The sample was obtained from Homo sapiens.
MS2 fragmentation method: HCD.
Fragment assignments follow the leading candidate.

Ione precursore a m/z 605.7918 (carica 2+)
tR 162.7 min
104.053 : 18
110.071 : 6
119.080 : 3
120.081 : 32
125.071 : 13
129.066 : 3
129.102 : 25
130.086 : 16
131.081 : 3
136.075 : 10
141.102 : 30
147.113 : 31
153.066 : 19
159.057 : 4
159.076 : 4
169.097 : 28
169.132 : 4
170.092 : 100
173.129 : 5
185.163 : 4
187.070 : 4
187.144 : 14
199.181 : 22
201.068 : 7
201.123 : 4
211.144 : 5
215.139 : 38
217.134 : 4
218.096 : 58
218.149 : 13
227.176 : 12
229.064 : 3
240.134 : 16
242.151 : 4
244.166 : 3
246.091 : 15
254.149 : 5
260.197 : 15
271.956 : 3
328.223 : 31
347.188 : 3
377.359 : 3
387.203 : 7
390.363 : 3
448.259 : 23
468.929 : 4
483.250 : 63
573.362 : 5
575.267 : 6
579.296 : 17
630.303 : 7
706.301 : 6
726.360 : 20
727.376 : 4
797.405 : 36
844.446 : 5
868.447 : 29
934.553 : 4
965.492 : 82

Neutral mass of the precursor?
1209.569 Da, which is the difference m/z − 1.00728 multiplied by 2.

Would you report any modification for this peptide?
No, none.

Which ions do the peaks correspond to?
147.113 = y1, 260.197 = y2, 448.259 = y4, 579.296 = y5, 726.360 = y6, 797.405 = y7, 868.447 = y8, 965.492 = y9, 483.250 = y9++, 246.091 = b2, 129.102 = y1-H2O, 130.086 = y1-NH3, 229.064 = b2-NH3, 218.096 = a2, 141.102 = int PA-CO, 169.097 = int PA, 240.134 = int PAA, 387.203 = int PAAF, 575.267 = int PAAFMG, 104.053 = imm(M), 120.081 = imm(F)

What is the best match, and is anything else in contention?
NMPAAFMGMLK
ID confidence: 0.99

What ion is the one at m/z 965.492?
The ion y9 accounts for m/z 965.492: the last 9 residues (PAAFMGMLK), charge 1+.